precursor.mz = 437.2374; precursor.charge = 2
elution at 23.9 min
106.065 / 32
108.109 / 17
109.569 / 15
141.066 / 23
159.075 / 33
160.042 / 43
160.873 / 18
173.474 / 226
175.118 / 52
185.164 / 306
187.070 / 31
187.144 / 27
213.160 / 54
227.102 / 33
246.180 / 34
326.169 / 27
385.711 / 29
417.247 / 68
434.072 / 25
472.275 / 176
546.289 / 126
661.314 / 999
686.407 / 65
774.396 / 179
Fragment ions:
- 175.118: y1 +R
- 417.247: y3 +LE
- 546.289: y4 +E
- 661.314: y5 +D
- 774.396: y6 +I
- 213.160: b2 +VI
- 185.164: a2
Possible sequences:
  VIDELER - 0.99
Modifications: none
Elemental formula: C37H64N10O14
Calculated monoisotopic mass: 872.4603 Da
Backbone bonds with an ion: 5 of 6
Species: Schizosaccharomyces japonicus
Stretches of unproven order: L5-E6

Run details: The specimen is from Schizosaccharomyces japonicus. Sample conditions: material: vegetative cells; genotype: parental strain (untagged); treatment: no bait (parental control); extract: streptavidin enrichment of biotinylated proteins. Proteins were subjected to digestion with trypsin. Tandem mass spectra were obtained on Orbitrap Fusion by means of HCD fragmentation.